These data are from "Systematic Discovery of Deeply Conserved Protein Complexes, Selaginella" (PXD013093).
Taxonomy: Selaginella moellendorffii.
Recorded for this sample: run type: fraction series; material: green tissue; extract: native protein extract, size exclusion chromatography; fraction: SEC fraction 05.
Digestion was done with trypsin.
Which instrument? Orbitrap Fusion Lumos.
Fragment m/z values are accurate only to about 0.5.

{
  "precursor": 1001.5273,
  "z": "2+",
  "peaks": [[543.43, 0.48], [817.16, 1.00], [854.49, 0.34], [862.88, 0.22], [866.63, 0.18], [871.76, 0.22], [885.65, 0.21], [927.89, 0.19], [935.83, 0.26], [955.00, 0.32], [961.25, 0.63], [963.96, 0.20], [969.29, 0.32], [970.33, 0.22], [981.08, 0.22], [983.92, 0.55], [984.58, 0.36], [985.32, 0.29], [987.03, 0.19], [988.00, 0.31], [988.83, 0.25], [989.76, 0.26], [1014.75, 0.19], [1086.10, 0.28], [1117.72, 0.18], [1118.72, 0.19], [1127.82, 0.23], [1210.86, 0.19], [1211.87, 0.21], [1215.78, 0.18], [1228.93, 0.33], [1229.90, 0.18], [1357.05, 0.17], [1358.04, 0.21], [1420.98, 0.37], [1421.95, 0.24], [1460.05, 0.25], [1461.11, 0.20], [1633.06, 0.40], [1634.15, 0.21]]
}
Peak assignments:
543.43 → y(5)+
885.65 → y(8)+ +DNL
1014.75 → y(9)+ +E
1127.82 → y(10)+ +L
1228.93 → y(11)+ +T
1357.05 → y(12)+ +Q
871.76 → y(16)++
988.83 → b(9)+
1117.72 → b(10)+ +E
1460.05 → b(13)+ +DNL
1210.86 → y(11)-H2O+
1211.87 → y(11)-NH3+
862.88 → y(16)-H2O++
1215.78 → b(11)-NH3+
1229.90 → y(11)+ isotope
1461.11 → b(13)+ isotope
Peptide: LFSGQLQTLEDNLPLADK, probability 90%
PTMs: none | Mass error: -0.9 ppm | Intensity explained: 32% | Bonds covered: 7 of 17 | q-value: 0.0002 | Precursor neutral mass: 2001.040 Da